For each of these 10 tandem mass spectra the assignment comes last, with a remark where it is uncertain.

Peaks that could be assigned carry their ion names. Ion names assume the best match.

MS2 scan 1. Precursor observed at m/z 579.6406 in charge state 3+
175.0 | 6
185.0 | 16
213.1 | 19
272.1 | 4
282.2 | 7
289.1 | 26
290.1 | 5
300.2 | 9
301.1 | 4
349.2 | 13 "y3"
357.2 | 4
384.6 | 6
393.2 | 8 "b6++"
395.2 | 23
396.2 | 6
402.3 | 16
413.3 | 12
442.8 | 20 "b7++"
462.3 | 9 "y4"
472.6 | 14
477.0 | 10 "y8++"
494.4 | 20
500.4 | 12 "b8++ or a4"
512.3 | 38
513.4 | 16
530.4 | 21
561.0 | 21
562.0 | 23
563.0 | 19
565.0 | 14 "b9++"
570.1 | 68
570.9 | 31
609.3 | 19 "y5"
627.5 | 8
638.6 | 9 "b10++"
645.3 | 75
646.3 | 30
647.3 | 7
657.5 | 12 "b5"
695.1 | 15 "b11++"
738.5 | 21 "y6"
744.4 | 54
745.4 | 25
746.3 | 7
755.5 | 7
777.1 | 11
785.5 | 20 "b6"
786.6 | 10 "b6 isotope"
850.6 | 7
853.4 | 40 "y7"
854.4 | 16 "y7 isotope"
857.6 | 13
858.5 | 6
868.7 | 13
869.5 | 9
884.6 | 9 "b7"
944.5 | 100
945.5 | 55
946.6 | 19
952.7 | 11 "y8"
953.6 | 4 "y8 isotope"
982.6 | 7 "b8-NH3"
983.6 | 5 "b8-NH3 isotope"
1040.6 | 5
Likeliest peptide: (+57.02)-KQTLEQVDEFLTTK
Reliability: 0.30
Close rivals: KQTLE(+57.02)QVDEFLTTK (prob. 0.30); K(+57.02)QTLEQVDEFLTTK (prob. 0.10)

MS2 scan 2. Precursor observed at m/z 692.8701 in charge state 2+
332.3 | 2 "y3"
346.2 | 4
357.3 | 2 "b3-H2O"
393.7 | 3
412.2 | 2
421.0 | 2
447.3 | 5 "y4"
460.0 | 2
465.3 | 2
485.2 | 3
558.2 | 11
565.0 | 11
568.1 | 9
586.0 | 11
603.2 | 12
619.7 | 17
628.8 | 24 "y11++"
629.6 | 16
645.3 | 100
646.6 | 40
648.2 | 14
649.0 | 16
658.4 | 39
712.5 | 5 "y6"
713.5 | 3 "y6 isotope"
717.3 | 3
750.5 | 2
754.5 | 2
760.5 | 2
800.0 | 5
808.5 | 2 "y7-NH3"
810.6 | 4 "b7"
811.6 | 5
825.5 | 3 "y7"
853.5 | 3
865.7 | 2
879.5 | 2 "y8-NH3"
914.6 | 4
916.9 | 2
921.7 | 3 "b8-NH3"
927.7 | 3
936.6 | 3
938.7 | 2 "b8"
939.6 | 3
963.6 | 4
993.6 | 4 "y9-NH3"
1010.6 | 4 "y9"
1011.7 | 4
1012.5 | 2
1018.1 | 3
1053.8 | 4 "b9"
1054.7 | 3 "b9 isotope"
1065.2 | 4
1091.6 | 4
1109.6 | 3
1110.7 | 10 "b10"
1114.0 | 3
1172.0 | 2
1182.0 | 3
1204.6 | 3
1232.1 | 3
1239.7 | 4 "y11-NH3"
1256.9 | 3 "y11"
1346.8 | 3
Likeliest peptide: KFVNALHQN(+0.98)GQK
Reliability: 0.95
Backbone bonds with an ion: 8 of 11

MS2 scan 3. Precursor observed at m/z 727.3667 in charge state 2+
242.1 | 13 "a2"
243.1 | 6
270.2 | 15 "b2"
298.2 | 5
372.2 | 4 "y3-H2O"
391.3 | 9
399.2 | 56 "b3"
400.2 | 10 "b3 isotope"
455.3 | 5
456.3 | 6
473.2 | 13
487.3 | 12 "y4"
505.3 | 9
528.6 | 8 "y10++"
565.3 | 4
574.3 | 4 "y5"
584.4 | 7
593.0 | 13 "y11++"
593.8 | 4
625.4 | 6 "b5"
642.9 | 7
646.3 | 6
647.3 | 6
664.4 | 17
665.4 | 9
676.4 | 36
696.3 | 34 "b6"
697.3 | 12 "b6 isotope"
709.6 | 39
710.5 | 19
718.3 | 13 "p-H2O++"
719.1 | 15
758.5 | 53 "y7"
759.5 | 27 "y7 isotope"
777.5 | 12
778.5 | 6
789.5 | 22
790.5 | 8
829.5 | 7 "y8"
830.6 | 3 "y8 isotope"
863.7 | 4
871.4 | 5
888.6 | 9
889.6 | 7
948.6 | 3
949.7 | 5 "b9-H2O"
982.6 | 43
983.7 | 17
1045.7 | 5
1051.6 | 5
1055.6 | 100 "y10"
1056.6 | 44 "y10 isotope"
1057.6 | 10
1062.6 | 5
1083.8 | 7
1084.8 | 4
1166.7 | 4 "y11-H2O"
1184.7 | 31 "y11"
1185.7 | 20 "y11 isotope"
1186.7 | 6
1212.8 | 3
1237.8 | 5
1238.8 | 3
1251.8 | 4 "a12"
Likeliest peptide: (+57.02)-IVEPEAPSSPSQR
Reliability: 0.70

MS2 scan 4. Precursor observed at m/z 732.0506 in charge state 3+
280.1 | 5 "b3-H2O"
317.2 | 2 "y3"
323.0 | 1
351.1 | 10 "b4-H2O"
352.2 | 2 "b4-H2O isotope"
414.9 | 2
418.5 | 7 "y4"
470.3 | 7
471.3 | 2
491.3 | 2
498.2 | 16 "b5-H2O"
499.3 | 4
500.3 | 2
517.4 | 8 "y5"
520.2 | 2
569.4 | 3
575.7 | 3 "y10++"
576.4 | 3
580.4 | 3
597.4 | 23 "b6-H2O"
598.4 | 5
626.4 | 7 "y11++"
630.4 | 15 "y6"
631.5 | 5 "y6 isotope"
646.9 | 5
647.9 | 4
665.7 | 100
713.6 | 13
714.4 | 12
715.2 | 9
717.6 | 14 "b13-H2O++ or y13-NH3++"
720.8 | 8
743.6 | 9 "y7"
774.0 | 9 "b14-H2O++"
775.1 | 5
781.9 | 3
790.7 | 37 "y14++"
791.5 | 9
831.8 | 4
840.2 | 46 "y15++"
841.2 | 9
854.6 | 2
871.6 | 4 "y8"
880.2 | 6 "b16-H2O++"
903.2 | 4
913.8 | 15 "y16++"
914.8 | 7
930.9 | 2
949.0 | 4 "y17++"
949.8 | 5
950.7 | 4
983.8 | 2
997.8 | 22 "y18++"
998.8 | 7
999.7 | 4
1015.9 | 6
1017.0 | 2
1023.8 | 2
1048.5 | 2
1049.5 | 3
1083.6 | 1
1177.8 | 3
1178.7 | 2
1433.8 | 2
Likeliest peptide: EAPAFVEQATEQQILVTGIK plus a sodium ion in place of a proton (+21.982 Da), site not determined
Reliability: 0.90

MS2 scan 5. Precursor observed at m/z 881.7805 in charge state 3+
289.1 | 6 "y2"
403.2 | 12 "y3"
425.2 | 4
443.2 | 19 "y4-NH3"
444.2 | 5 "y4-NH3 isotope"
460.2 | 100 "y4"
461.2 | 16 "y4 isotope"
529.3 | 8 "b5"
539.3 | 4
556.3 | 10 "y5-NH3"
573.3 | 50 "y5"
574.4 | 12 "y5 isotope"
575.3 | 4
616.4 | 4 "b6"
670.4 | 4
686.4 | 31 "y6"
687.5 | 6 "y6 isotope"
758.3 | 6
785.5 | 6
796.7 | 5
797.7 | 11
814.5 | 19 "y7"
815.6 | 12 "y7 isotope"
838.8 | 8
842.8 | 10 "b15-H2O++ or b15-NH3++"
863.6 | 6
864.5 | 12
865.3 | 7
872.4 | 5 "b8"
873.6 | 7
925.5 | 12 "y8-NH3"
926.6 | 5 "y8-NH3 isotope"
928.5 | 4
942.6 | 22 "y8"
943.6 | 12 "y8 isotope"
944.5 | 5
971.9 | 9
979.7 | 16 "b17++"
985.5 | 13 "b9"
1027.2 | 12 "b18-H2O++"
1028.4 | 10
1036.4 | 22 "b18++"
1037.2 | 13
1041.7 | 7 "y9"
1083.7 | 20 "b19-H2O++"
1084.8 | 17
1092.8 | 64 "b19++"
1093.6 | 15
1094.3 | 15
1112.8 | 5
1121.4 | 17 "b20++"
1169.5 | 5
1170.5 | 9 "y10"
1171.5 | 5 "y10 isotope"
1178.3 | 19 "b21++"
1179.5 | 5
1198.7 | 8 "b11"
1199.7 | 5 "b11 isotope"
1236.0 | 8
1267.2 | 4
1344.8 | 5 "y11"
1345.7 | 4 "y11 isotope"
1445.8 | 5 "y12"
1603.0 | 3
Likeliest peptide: GRDTVSQQINVTC(+71.04)EVQQLLGNNR
Reliability: 0.90
Backbone bonds with an ion: 15 of 22

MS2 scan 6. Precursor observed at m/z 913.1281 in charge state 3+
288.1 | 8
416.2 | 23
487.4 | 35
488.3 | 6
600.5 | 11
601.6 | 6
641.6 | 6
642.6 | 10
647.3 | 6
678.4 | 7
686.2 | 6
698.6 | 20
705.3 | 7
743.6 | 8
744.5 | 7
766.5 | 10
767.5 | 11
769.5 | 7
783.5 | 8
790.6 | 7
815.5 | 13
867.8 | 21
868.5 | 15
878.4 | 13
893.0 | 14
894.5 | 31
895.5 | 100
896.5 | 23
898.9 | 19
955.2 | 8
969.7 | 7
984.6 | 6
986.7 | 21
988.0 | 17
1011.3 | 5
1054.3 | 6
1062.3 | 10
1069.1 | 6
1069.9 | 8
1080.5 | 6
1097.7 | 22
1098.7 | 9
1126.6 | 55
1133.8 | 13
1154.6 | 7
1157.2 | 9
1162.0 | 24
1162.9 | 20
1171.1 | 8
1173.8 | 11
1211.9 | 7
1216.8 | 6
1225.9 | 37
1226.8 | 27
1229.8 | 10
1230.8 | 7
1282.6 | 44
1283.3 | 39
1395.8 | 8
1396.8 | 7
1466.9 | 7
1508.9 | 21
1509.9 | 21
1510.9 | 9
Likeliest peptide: no confident match

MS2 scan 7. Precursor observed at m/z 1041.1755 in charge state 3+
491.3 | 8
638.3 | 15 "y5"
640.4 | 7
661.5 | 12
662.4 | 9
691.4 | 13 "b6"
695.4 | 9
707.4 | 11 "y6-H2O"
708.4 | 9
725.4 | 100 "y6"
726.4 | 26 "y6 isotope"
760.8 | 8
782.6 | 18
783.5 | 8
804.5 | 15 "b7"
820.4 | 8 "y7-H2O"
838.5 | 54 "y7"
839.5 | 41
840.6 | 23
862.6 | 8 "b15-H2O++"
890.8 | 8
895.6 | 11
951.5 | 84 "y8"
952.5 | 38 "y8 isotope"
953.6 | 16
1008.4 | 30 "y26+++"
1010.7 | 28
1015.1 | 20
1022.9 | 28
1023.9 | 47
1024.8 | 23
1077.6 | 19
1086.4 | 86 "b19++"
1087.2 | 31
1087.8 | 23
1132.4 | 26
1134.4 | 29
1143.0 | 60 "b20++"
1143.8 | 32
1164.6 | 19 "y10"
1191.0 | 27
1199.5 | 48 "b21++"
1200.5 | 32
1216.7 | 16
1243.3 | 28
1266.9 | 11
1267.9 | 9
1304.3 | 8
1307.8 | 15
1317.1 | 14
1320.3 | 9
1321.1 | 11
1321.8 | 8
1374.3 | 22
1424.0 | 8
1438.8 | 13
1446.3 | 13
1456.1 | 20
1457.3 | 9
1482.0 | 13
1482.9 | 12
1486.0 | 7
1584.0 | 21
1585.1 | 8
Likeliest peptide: VLYDAEISQIH(+57.02)QSVTDTNVILSM(+15.99)DNSR
Reliability: 0.25
Close rivals: VLYDAEISQIHQSVTD(+57.02)TNVILSM(+15.99)DNSR (prob. 0.10)

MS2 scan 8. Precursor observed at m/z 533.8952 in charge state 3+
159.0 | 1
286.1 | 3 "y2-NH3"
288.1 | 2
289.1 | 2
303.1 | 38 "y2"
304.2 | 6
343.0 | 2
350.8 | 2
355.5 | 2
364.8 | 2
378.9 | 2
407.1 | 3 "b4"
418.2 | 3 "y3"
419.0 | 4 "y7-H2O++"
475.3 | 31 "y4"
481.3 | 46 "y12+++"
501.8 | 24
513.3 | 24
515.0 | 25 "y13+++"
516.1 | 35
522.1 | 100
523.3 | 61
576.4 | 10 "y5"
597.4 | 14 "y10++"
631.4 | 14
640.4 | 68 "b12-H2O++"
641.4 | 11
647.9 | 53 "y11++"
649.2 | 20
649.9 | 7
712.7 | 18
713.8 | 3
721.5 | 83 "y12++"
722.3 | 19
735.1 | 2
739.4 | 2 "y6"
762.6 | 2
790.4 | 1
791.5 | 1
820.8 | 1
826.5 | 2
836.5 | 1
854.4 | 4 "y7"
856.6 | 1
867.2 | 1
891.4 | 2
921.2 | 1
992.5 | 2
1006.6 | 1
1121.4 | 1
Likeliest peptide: GTM(+15.99)TTTHS(+27.99)YTGDQR
Reliability: 0.55
Close rivals: GTM(+15.99)TTT(+27.99)HSYTGDQR (prob. 0.15); GTM(+15.99)TT(+27.99)THSYTGDQR (prob. 0.15)

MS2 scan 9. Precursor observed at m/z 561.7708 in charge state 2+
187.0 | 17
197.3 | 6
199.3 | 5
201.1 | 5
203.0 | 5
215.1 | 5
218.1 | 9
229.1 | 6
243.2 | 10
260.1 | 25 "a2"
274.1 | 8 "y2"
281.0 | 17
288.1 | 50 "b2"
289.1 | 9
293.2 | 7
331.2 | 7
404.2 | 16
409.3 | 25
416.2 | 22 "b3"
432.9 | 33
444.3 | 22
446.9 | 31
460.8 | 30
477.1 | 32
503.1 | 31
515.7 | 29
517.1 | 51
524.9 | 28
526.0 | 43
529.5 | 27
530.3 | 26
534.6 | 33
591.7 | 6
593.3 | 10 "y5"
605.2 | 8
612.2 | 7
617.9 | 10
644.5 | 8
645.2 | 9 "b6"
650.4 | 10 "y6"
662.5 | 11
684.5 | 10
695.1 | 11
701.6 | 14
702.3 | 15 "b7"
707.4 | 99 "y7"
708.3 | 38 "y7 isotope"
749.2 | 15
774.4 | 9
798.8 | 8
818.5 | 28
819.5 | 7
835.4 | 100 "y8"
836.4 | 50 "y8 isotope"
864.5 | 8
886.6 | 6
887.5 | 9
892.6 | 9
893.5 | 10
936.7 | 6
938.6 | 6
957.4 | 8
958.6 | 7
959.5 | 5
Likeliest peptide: TWQGGN(+0.98)GFVR
Reliability: 0.98
Backbone bonds with an ion: 7 of 9

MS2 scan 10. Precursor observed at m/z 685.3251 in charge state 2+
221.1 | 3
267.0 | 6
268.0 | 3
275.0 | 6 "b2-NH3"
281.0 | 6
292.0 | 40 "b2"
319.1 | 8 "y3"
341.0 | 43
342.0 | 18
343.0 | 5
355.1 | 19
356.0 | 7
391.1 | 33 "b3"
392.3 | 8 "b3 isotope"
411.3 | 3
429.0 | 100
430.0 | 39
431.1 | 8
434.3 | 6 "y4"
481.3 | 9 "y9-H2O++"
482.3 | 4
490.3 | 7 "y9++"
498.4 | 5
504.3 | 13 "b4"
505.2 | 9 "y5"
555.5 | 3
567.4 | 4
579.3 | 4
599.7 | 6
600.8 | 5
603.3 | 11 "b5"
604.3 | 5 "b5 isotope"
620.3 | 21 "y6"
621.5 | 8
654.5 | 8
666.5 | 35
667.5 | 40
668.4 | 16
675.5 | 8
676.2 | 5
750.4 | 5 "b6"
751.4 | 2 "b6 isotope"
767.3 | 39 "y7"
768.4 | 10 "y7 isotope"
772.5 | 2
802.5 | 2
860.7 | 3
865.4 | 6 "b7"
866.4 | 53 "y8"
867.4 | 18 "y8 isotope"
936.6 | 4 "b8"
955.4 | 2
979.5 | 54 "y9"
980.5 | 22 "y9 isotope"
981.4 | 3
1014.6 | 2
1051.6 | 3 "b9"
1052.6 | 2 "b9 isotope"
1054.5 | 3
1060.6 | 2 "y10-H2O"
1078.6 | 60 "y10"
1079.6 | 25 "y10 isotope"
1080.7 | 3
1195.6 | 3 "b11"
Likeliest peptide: YQVIVM(+15.99)DAN(+0.98)GSR
Reliability: 0.99
Backbone bonds with an ion: 9 of 11

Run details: Derived from Populus tremula x Populus alba. The study asks whether poplar LYM2 paralogs and PcLYM2-2 splice variants are made as proteins and bind chitin. Leaf protein extracts of soil-grown grey poplar were enriched on chitin magnetic beads, and the pull-downs were separated by SDS-PAGE, digested in-gel and analysed by LC-MS/MS; there is no control group. Enzyme used for proteolysis: trypsin. Measured on LTQ Orbitrap Velos. Fragment tolerance: 0.5 m/z.